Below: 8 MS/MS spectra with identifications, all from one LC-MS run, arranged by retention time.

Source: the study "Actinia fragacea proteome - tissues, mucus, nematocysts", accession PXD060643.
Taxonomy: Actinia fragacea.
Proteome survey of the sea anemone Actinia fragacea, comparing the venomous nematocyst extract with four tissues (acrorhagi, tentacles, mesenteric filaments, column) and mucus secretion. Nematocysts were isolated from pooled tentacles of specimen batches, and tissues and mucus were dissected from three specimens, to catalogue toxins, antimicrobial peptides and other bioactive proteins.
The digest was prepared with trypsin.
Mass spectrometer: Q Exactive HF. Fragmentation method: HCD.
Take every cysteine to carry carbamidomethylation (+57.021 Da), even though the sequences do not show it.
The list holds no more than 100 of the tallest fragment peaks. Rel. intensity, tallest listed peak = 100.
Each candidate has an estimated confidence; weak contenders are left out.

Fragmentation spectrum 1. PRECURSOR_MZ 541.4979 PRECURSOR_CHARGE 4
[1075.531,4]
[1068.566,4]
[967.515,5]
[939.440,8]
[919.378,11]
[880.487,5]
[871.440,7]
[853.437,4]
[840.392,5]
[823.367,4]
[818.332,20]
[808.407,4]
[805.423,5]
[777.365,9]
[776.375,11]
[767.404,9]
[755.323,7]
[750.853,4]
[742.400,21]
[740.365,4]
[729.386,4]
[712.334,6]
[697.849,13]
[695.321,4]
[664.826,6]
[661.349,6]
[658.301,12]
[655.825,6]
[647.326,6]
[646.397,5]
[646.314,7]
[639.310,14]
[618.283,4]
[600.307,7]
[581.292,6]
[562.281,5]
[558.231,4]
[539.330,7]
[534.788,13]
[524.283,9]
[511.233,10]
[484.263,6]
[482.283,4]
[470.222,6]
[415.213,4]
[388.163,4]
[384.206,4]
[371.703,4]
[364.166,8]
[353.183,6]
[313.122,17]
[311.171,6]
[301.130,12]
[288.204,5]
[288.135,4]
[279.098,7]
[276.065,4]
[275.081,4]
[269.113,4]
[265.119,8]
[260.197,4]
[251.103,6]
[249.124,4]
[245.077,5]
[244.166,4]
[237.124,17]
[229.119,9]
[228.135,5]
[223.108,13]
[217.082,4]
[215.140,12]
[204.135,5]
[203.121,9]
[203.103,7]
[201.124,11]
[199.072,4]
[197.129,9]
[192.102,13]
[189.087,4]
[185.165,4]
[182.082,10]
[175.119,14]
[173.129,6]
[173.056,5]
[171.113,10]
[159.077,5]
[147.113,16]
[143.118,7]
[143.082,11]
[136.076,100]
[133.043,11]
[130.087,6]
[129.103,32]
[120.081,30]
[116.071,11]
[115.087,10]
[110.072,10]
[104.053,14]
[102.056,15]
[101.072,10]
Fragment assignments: {"y1": 175.119, "y4": 524.283, "y5": 639.310, "y6": 767.404, "y6 2+": 384.206, "y7": 880.487, "y8": 967.515, "y8 2+": 484.263, "y9": 1068.566, "y9 2+": 534.788, "y10 2+": 600.307, "y11 2+": 664.826, "y13 2+": 750.853, "b2": 301.130, "b3": 388.163, "y11-H2O 2+": 655.825, "b5-H2O": 558.231, "imm E": 102.056, "imm M": 104.053, "imm H": 110.072, "imm Y": 136.076}
Putative peptide: YHSSTSGDEMTSLKDYVSR
Match probability: 99%
Next best: none
Calculated mass: 2161.9586 Da | Bonds covered: 12 of 18 | Residues whose order the peaks leave open: Y1-H2, S4-S6, G7-D8, Y16-S18
Further peaks fit a co-eluting peptide: YTCFFCGK/2 at m/z 541.73, with y1 147.113, y2 204.135, b2 265.119, y3 364.166, y4 511.233, y5 658.301, y6 818.332, y7 919.378

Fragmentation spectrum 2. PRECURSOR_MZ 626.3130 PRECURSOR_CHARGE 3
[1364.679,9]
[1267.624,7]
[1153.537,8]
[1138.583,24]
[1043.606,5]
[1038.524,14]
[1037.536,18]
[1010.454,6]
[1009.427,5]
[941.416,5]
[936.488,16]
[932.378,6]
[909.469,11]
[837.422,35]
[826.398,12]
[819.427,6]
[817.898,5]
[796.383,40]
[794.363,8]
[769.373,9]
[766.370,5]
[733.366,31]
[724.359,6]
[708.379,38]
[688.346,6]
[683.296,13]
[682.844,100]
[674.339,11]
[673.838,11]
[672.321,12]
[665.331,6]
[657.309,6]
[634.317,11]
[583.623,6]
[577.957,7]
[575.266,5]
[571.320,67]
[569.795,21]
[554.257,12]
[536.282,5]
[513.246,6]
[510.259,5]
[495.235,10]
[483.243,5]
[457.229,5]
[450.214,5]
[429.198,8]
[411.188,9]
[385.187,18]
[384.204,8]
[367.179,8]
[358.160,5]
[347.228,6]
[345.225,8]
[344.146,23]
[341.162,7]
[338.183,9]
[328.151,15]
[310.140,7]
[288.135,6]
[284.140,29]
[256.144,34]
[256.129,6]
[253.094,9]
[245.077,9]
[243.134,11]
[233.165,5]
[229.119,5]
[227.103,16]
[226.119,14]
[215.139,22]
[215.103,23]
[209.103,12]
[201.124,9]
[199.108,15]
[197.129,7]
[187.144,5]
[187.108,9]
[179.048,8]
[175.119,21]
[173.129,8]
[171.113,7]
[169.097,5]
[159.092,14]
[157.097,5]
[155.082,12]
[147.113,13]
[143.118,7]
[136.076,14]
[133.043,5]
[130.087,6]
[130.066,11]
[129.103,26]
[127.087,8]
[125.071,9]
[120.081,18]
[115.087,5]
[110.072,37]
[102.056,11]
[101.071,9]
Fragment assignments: {"y1": 175.119, "y3": 345.225, "y5": 571.320, "y6": 708.379, "y7": 837.422, "y8": 936.488, "y9": 1037.536, "y10": 1138.583, "y10 2+": 569.795, "y11": 1267.624, "y11 2+": 634.317, "y12": 1364.679, "y12 2+": 682.844, "y13 2+": 733.366, "y15 3+": 583.623, "b3": 226.119, "b5": 513.246, "y12-H2O 2+": 673.838, "y13-H2O 2+": 724.359, "y14-NH3 2+": 817.898, "b5-H2O": 495.235, "a2": 101.071, "int GP-CO": 127.087, "int AV-CO": 143.118, "int GP": 155.082, "int AV": 171.113, "int TV-CO": 173.129, "int TP": 199.108, "int TV": 201.124, "int PE": 227.103, "int VE": 229.119, "int PW-CO": 256.144, "int PW": 284.140, "int WT": 288.135, "int TPE-H2O": 310.140, "int TPE": 328.151, "int GPW": 341.162, "int PWT-H2O": 367.179, "int PWT": 385.187, "int TPET": 429.198, "int PETTVE": 657.309, "imm E": 102.056, "imm H": 110.072, "imm W": 159.092, "y12-H2O 2+ M+1": 674.339}
Putative peptide: AGPWTPETTVEHPEAVR
Match probability: 99%
Next best: none
Calculated mass: 1875.9115 Da | Bonds covered: 13 of 16 | Residues whose order the peaks leave open: A1-G2, P13-E14, A15-V16

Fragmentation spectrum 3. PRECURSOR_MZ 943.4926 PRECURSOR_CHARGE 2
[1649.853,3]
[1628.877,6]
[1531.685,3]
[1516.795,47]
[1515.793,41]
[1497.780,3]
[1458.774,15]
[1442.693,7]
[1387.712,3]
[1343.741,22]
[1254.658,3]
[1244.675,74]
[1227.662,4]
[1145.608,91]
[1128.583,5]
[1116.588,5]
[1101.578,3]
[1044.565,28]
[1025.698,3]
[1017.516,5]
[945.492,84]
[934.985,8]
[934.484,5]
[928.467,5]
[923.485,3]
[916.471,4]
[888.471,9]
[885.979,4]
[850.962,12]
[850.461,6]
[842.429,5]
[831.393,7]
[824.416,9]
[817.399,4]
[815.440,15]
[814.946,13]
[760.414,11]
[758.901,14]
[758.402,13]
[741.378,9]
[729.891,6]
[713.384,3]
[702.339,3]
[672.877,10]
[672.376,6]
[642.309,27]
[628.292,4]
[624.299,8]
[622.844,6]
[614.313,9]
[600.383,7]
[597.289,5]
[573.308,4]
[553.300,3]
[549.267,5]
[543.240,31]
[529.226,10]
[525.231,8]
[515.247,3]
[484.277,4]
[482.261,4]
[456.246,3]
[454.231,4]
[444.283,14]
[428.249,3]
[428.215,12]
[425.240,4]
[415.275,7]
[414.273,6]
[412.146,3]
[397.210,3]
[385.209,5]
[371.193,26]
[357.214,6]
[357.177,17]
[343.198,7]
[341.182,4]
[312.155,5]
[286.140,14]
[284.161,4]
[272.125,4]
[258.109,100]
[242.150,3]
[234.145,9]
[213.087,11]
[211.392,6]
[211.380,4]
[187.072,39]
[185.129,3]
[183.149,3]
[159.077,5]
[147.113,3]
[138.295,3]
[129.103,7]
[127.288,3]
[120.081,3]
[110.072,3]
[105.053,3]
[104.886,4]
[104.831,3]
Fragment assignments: {"y1": 147.113, "y2": 234.145, "y4": 444.283, "y5": 600.383, "y6": 760.414, "y7": 888.471, "y8": 945.492, "y9": 1044.565, "y10": 1145.608, "y10 2+": 573.308, "y11": 1244.675, "y11 2+": 622.844, "y12": 1343.741, "y12 2+": 672.376, "y13": 1458.774, "y13 2+": 729.891, "y14": 1515.793, "y14 2+": 758.402, "y15": 1628.877, "y15 2+": 814.946, "y16 2+": 850.461, "y17 2+": 885.979, "b2": 187.072, "b3": 258.109, "b4": 371.193, "b5": 428.215, "b6": 543.240, "b7": 642.309, "b8": 741.378, "b9": 842.429, "b14": 1442.693, "y1-H2O": 129.103, "y8-NH3": 928.467, "y10-NH3": 1128.583, "y11-NH3": 1227.662, "y14-H2O": 1497.780, "b6-H2O": 525.231, "b7-H2O": 624.299, "b9-H2O": 824.416, "b10-H2O": 923.485, "a2": 159.077, "a4": 343.198, "a6": 515.247, "a7": 614.313, "a8": 713.384, "p-H2O 2+": 934.484, "p-NH3 2+": 934.985, "int AL": 185.129, "int ALG": 242.150, "int GDV": 272.125, "int LGD": 286.140, "int ALGD": 357.177, "int VTVG": 357.214, "int LGDV": 385.209, "y12 2+ M+1": 672.877, "y14 2+ M+1": 758.901, "y14 M+1": 1516.795}
Putative peptide: DAALGDVVTVGQCRPLSK
Match probability: 99%
Next best: none
Calculated mass: 1884.9727 Da | Bonds covered: 16 of 17 | Residues whose order the peaks leave open: P15-L16

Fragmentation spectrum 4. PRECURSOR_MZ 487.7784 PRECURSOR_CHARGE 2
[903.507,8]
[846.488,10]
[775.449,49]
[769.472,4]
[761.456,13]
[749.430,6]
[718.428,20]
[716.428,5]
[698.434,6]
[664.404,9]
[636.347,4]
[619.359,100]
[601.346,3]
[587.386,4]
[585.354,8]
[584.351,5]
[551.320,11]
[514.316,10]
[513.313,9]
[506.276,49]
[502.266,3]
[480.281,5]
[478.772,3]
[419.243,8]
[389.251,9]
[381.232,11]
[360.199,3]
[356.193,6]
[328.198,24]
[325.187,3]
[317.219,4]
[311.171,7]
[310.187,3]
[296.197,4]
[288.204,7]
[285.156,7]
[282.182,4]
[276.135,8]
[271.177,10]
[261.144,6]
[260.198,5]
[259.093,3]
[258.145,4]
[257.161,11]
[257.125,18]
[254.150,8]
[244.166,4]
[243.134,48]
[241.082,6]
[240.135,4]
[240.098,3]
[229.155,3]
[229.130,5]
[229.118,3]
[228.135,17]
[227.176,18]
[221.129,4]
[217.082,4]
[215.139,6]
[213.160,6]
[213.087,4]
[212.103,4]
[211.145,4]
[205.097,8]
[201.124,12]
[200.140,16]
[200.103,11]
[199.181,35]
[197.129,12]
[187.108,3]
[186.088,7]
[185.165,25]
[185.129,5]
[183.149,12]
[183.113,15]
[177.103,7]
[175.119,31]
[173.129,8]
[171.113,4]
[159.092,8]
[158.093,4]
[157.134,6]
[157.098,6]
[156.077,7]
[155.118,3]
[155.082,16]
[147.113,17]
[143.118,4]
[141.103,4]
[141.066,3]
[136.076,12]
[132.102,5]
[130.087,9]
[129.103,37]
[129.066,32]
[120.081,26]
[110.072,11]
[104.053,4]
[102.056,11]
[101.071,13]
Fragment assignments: {"y1": 175.119, "y2": 288.204, "y3": 419.243, "y4": 506.276, "y5": 619.359, "y5 2+": 310.187, "y6": 718.428, "y7": 775.449, "y8": 846.488, "y9": 903.507, "b2": 129.066, "b3": 200.103, "b4": 257.125, "b5": 356.193, "y1-NH3": 158.093, "y2-NH3": 271.177, "y5-H2O": 601.346, "a2": 101.071, "a4": 229.130, "a5": 328.198, "p-H2O 2+": 478.772, "int GAG": 186.088, "int AGV": 228.135, "int GAGV": 285.156, "imm M": 104.053}
Putative peptide: AGAGVLSMIR
Match probability: 99%
Next best: none
Calculated mass: 973.5379 Da | Bonds covered: 9 of 9 | Residues whose order the peaks leave open: none

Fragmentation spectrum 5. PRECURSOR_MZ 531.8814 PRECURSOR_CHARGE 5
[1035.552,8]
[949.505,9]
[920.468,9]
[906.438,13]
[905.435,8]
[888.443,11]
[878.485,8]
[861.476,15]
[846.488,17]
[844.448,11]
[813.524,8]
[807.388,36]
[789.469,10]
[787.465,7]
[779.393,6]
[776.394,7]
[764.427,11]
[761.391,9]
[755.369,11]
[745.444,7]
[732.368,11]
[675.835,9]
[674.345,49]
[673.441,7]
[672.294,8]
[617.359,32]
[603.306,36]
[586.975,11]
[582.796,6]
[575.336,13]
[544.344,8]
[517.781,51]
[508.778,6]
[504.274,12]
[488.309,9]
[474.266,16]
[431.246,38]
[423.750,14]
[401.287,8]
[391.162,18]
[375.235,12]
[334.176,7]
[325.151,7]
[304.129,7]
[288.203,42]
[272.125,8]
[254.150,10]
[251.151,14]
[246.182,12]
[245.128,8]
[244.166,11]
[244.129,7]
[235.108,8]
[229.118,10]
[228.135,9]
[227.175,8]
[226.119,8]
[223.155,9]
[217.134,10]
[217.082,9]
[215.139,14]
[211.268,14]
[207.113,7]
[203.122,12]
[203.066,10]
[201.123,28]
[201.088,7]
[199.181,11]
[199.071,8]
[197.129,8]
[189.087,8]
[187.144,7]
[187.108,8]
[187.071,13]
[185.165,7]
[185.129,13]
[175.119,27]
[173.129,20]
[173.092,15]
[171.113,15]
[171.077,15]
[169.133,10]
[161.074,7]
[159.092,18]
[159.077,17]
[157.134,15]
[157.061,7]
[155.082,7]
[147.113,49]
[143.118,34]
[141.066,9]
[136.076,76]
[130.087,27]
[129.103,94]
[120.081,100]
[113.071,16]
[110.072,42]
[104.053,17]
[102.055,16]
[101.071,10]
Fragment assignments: {"y1": 147.113, "y2": 246.182, "y4": 488.309, "y5": 617.359, "y6": 745.444, "y7": 846.488, "y7 2+": 423.750, "y9 2+": 517.781, "y14 2+": 761.391, "b2": 187.071, "b6": 672.294, "b12 2+": 675.835, "b17 2+": 905.435, "y1-H2O": 129.103, "y1-NH3": 130.087, "y9-H2O 2+": 508.778, "a2": 159.077, "int GIG": 228.135, "imm E": 102.055, "imm M": 104.053, "imm H": 110.072}
Putative peptide: ADKENNILHVTDTGIGMTKEELVK
Match probability: 90%
Next best: none
Calculated mass: 2654.3585 Da | Bonds covered: 11 of 23 | Residues whose order the peaks leave open: A1-D2, K3-N6, I7-V10, T11-D12, T13-I15, G16-M17, E21-L22

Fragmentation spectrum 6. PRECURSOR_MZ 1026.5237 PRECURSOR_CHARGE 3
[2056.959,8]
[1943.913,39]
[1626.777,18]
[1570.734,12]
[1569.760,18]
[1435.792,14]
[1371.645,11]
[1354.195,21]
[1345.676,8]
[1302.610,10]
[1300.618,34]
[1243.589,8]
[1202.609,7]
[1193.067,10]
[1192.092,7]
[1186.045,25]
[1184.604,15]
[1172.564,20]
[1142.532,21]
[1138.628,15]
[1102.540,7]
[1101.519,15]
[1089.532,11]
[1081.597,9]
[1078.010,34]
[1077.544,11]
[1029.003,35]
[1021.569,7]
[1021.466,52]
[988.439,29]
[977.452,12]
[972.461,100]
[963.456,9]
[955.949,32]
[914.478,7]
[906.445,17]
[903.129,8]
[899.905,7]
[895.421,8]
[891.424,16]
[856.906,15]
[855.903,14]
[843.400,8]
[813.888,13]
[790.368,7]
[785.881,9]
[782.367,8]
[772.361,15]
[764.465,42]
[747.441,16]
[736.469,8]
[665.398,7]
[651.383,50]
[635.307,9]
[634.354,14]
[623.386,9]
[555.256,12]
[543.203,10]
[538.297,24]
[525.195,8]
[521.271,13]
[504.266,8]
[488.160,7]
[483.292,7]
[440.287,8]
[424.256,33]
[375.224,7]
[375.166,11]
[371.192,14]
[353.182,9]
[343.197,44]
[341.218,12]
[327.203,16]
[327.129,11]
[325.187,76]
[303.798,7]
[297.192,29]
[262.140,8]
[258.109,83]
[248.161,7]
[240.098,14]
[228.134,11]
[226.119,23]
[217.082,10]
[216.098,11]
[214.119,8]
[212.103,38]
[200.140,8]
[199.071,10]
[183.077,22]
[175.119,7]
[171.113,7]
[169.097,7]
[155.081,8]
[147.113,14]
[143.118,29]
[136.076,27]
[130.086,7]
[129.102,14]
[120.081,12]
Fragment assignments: {"y1": 147.113, "y2": 262.140, "y3": 375.224, "y4": 504.266, "y5": 635.307, "y6": 772.361, "y8": 988.439, "y9": 1101.519, "y10": 1172.564, "y11": 1243.589, "y12": 1300.618, "y13": 1371.645, "y15": 1569.760, "y16": 1626.777, "y16 2+": 813.888, "y17 2+": 895.421, "y19": 1943.913, "y19 2+": 972.461, "y20 2+": 1029.003, "y23 2+": 1192.092, "y27 2+": 1354.195, "b3": 258.109, "b4": 371.192, "b11": 1021.569, "y1-H2O": 129.102, "y1-NH3": 130.086, "y19-H2O 2+": 963.456, "y27-NH3 2+": 1345.676, "b2-H2O": 183.077, "b3-H2O": 240.098, "b4-H2O": 353.182, "b6-H2O": 521.271, "a4": 343.197, "int PAG": 226.119, "int AGV": 228.134, "int PAGV": 325.187, "int VNI": 327.203, "int NIL": 341.218, "int PGYG": 375.166, "int PAGVV": 424.256, "int VNIL": 440.287, "int PAGVVN": 538.297, "imm Y": 136.076}
Putative peptide: EAGIPAGVVNILPGYGPTAGAAISEHMEIDK
Match probability: 99%
Next best: none
Calculated mass: 3076.5539 Da | Bonds covered: 20 of 30 | Residues whose order the peaks leave open: E1-G3, P5-V8, V9-I11, P13-G14, P17-T18, S24-E25

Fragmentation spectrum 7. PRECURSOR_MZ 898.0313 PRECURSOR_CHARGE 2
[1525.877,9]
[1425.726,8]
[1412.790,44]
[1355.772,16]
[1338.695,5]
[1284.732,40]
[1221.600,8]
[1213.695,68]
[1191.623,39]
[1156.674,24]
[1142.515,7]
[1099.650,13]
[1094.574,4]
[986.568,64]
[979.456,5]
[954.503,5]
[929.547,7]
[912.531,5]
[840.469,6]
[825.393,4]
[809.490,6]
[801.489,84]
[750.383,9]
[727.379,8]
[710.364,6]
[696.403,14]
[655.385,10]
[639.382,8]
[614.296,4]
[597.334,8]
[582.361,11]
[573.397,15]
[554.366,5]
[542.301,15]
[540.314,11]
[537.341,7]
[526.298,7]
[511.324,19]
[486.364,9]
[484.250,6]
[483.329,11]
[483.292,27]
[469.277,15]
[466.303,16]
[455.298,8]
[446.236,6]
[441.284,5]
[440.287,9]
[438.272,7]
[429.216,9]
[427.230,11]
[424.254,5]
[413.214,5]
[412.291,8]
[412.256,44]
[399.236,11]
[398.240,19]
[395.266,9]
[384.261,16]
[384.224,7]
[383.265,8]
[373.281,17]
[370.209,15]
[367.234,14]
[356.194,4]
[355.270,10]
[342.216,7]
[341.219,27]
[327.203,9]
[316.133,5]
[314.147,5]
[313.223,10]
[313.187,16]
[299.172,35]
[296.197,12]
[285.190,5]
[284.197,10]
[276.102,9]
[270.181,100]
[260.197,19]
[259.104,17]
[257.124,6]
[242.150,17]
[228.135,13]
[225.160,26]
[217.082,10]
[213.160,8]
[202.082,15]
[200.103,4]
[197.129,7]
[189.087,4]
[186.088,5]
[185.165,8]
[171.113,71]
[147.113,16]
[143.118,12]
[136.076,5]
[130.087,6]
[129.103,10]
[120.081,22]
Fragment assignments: {"y1": 147.113, "y2": 260.197, "y3": 373.281, "y4": 486.364, "y5": 573.397, "y7": 801.489, "y8": 929.547, "y9": 986.568, "y10": 1099.650, "y11": 1156.674, "y12": 1213.695, "y13": 1284.732, "y14": 1355.772, "y15": 1412.790, "y16": 1525.877, "b2": 171.113, "b3": 270.181, "b4": 383.265, "b5": 440.287, "b6": 511.324, "b7": 582.361, "b8": 639.382, "b9": 696.403, "b10": 809.490, "y1-H2O": 129.103, "y1-NH3": 130.087, "y3-H2O": 355.270, "a2": 143.118, "a5": 412.291, "a6": 483.329, "a7": 554.366, "int VL-CO": 185.165, "int GQ": 186.088, "int GAA": 200.103, "int VL": 213.160, "int GGI": 228.135, "int LGA": 242.150, "int GAAG": 257.124, "int AVL": 284.197, "int IGQ": 299.172, "int LGAA": 313.187, "int PMS": 316.133, "int AVLG": 341.219, "int GIGQ": 356.194, "int PMSL": 429.216, "int PMSLL": 542.301, "int PMSLLL": 655.385}
Putative peptide: VAVLGAAGGIGQPMSLLLK
Match probability: 99%
Next best: none
Calculated mass: 1794.0437 Da | Bonds covered: 16 of 18 | Residues whose order the peaks leave open: V1-A2, P13-M14

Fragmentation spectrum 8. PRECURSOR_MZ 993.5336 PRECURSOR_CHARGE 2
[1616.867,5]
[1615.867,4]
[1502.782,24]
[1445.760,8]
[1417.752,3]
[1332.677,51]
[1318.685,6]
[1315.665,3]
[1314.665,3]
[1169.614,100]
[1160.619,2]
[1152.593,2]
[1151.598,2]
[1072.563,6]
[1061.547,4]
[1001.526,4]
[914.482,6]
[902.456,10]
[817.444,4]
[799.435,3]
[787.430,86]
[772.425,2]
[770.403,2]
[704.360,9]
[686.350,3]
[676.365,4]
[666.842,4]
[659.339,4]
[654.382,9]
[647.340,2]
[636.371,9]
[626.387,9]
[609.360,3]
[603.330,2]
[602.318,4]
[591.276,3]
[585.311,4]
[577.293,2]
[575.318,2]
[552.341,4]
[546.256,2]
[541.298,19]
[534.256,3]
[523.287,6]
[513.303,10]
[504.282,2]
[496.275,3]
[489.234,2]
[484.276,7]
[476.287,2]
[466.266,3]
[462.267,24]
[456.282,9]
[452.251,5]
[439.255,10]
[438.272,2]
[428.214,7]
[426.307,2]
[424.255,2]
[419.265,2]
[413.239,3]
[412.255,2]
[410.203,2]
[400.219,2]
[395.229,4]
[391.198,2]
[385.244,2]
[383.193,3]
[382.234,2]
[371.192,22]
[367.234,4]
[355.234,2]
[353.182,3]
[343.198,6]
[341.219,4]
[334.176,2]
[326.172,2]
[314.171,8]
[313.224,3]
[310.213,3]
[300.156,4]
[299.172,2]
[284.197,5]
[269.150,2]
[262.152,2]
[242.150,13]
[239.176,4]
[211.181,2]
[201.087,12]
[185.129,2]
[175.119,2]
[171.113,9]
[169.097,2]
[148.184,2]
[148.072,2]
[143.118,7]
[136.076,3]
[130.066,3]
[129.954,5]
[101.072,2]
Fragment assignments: {"y1": 175.119, "y2": 262.152, "y4": 462.267, "y5": 577.293, "y7": 787.430, "y8": 902.456, "y9": 1001.526, "y10": 1072.563, "y11": 1169.614, "y11 2+": 585.311, "y12": 1332.677, "y12 2+": 666.842, "y13": 1445.760, "y14": 1502.782, "y15": 1615.867, "b2": 171.113, "b3": 242.150, "b4": 371.192, "b5": 484.276, "b6": 541.298, "b7": 654.382, "b8": 817.444, "y7-NH3": 770.403, "y11-H2O": 1151.598, "y11-NH3": 1152.593, "y12-H2O": 1314.665, "b4-H2O": 353.182, "b5-H2O": 466.266, "b6-H2O": 523.287, "b7-H2O": 636.371, "b8-H2O": 799.435, "a2": 143.118, "a4": 343.198, "a5": 456.282, "a6": 513.303, "a7": 626.387, "int PA": 169.097, "int IA": 185.129, "int AE": 201.087, "int LGI": 284.197, "int ELG": 300.156, "int IAE": 314.171, "int DPL": 326.172, "int GIY": 334.176, "int PAVD": 383.193, "int ELGI": 413.239, "imm Y": 136.076, "y12-H2O M+1": 1315.665, "y15 M+1": 1616.867}
Putative peptide: GIAELGIYPAVDPLDSISR
Match probability: 99%
Next best: none
Calculated mass: 1985.0470 Da | Bonds covered: 15 of 18 | Residues whose order the peaks leave open: G1-I2, P13-L14, S16-I17